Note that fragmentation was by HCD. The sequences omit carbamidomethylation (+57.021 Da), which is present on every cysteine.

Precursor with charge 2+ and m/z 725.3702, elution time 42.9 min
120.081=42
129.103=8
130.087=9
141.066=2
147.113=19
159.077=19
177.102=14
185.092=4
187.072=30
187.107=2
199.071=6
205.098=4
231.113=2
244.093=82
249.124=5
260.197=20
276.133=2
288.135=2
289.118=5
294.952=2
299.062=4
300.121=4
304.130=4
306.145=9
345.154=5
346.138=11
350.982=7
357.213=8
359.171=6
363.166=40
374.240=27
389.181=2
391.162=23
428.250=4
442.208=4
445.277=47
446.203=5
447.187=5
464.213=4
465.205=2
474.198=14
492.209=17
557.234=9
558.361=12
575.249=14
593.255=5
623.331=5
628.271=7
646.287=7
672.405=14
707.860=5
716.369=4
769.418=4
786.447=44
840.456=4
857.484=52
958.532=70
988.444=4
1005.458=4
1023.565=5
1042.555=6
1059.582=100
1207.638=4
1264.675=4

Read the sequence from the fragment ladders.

The precursor's neutral mass is 1448.726 Da, given m/z 725.3702 and charge 2+.

y ions in order from the C-terminus, measured from water plus a proton (19.018):
y1 147.113: +128.095 = K
y2 260.197: +113.084 = L/I
y3 374.240: +114.043 = N
y4 445.277: +71.037 = A
y5 558.361: +113.084 = L/I
y6 672.405: +114.044 = N
y7 786.447: +114.042 = N
y8 857.484: +71.037 = A
y9 958.532: +101.048 = T
y10 1059.582: +101.050 = T
From the end of the y ladder to the whole peptide (MH+): 390.15 = a gap, not read here

The b ions, taken from the N-terminus, build up from a proton (1.007):
b ion 187.072: +186.065 = possibly W, or A + D, or E + G
b ion 244.093: +57.021 = G
b ion 391.162: +147.069 = F
b ion 492.209: +101.047 = T
b ion 593.255: +101.046 = T
b ion 1005.458: +412.203 = a gap, not read here

Putting the steps together: [186.065 Da]GFTTANNLANLK. This is not a full sequence. Each L may be isoleucine.

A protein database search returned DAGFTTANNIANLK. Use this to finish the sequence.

186.065 = DA (calculated 186.064)
Whole peptide: calculated 1448.726 Da, measured 1448.726.

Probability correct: 0.99
Marked peaks: y1 at 147.113; y2 at 260.197; y3 at 374.240; y4 at 445.277; y5 at 558.361; y6 at 672.405; y7 at 786.447; y8 at 857.484; y9 at 958.532; y10 at 1059.582; b2 at 187.072; b3 at 244.093; b4 at 391.162; b5 at 492.209; b6 at 593.255; b10 at 1005.458; y1-H2O at 129.103; y1-NH3 at 130.087; y3-NH3 at 357.213; y4-NH3 at 428.250; y7-NH3 at 769.418; y8-NH3 at 840.456; y10-NH3 at 1042.555; y12-H2O^2 at 623.331; b5-H2O at 474.198; b6-H2O at 575.249; b7-H2O at 646.287; b10-NH3 at 988.444; a2 at 159.077; a4 at 363.166; a5 at 464.213; precursor-H2O^2 at 716.369; int(GF-CO) at 177.102; int(GF) at 205.098; int(FT-H2O) at 231.113; int(FT) at 249.124; int(AGF) at 276.133; int(GFT-H2O) at 288.135; int(GFT) at 306.145; imm(F) at 120.081